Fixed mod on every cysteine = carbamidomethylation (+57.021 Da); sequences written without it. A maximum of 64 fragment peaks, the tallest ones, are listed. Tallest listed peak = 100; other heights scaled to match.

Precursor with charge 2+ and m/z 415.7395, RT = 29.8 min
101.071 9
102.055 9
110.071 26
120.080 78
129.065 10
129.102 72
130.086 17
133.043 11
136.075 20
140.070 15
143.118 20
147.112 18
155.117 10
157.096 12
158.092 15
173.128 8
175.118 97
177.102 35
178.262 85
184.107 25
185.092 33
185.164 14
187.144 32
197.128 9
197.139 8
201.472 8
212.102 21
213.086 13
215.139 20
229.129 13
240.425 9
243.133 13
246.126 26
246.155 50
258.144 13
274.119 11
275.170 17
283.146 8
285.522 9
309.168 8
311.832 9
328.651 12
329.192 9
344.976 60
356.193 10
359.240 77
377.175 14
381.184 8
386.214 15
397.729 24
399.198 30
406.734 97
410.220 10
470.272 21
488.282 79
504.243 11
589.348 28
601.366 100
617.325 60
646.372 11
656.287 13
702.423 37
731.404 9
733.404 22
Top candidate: QTLEIAR
Confidence: 50%
Runners-up: QTLELAR - 50%
Measured neutral mass: 829.464 Da
Interpreted peaks for the first candidate: 601.366 (y5), 406.734 (prec-H2O^2), 175.118 (y1), 488.282 (y4), 359.240 (y3), 246.155 (y2), 470.272 (y4-H2O), 212.102 (b2-H2O), 158.092 (y1-NH3), 213.086 (b2-NH3), 229.129 (y2-NH3), 101.071 (a1), 102.055 (imm E)

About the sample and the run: Sample conditions: organism: Papio (baboon). Enzyme: trypsin. Instrument = Orbitrap Fusion Lumos; fragmentation = HCD.